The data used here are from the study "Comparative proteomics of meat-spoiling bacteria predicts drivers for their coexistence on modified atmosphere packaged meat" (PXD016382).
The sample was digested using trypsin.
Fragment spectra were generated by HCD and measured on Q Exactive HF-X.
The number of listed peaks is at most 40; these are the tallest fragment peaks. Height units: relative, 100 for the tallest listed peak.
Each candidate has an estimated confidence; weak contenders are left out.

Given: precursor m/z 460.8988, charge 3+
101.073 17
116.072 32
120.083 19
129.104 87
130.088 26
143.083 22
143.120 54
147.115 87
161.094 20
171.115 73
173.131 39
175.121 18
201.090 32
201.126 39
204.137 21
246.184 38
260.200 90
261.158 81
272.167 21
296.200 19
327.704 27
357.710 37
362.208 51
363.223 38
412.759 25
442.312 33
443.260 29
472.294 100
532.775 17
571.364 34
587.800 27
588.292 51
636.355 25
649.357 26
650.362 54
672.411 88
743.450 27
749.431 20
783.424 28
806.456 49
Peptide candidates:
* STQGSHFNVTFR | probable, 90%
Modified residues: none; Molecular formula: C60H89N19O19; Calculated monoisotopic mass: 1379.6582 Da; Error: +11.8 ppm; Matched intensity: 13%; Neutral mass: 1379.675 Da
Labelled peaks:
101.073 17 unassigned
116.072 32 unassigned
120.083 19 immonium F
129.104 87 unassigned
130.088 26 unassigned
143.083 22 unassigned
143.120 54 unassigned
147.115 87 unassigned
161.094 20 a2
171.115 73 unassigned
173.131 39 unassigned
175.121 18 y1
201.090 32 unassigned
201.126 39 unassigned
204.137 21 unassigned
246.184 38 unassigned
260.200 90 unassigned
261.158 81 unassigned
272.167 21 unassigned
296.200 19 unassigned
327.704 27 unassigned
357.710 37 unassigned
362.208 51 unassigned
363.223 38 unassigned
412.759 25 unassigned
442.312 33 unassigned
443.260 29 unassigned
472.294 100 unassigned
532.775 17 y9^2
571.364 34 unassigned
587.800 27 y10-H2O^2
588.292 51 y10-NH3^2
636.355 25 y5
649.357 26 unassigned
650.362 54 unassigned
672.411 88 unassigned
743.450 27 unassigned
749.431 20 unassigned
783.424 28 y6
806.456 49 unassigned